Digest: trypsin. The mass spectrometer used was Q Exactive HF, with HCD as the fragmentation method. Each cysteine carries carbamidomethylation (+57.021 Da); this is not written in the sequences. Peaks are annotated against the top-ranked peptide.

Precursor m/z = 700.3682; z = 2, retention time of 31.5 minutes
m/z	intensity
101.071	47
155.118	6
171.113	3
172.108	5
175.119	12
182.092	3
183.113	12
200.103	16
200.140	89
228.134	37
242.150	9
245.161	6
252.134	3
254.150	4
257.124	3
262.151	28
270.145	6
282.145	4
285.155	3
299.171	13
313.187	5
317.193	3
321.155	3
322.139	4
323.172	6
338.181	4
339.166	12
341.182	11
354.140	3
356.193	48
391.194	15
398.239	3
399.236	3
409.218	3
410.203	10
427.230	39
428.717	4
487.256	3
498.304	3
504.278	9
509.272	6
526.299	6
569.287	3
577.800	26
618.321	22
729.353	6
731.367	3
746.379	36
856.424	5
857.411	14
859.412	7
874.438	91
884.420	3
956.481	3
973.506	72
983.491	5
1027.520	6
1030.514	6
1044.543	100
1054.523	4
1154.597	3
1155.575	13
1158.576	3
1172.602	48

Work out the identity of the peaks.
101.071  immonium Q
171.113  internal AV
172.108  internal QA-28
175.119  y1
200.103  internal QA
200.140  a2
228.134  b2
242.150  internal LQ
257.124  internal QQ
262.151  y2
299.171  internal QAV
313.187  internal LQA
338.181  b3-18
339.166  b3-17
356.193  b3
391.194  y3
399.236  a4
409.218  b4-18
410.203  b4-17
427.230  b4
428.717  y7-18^2+
487.256  y8^2+
498.304  a5
504.278  y4
509.272  b5-17
526.299  b5
577.800  y10-18^2+
618.321  y5
729.353  y6-17
746.379  y6
856.424  y7-18
857.411  y7-17
874.438  y7
956.481  y8-17
973.506  y8
1027.520  y9-17
1044.543  y9
1154.597  y10-18
1155.575  y10-17
1172.602  y10

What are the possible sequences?
- NLQAVQQNLESR | 0.99